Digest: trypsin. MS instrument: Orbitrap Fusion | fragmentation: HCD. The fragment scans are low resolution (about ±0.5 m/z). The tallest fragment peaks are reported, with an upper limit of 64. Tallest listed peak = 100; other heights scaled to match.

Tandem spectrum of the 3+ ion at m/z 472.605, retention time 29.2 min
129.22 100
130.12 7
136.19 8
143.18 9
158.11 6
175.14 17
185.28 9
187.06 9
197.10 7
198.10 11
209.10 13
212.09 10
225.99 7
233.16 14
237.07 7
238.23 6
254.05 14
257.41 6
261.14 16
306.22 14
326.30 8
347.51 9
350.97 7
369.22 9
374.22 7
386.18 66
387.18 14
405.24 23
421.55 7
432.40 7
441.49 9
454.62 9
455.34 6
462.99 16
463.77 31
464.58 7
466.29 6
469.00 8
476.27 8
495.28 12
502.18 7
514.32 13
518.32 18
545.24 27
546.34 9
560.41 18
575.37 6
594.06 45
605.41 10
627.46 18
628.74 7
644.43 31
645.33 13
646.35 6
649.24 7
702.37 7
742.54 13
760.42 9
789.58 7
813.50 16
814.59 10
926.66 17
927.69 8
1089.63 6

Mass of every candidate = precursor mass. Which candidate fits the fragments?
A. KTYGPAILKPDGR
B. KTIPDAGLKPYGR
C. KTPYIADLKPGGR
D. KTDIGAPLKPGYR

It is C, KTPYIADLKPGGR. Ion types: b and y; matched: 6 for A, 5 for B, 14 for C and 5 for D.

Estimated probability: 99%
Peak assignments:
Imm-Y: 136.19
y1-NH3: 158.11
y1: 175.14
b2-H2O: 212.09
y4-NH3: 369.22
y4: 386.18
y4 M+1: 387.18
y9^2: 463.77
y5: 514.32
y10^2: 545.24
a5: 575.37
y11^2: 594.06
y6: 627.46
y12^2: 644.43
y7: 742.54
b7: 789.58
y8: 813.50
y8 M+1: 814.59
y9: 926.66
y9 M+1: 927.69
y10: 1089.63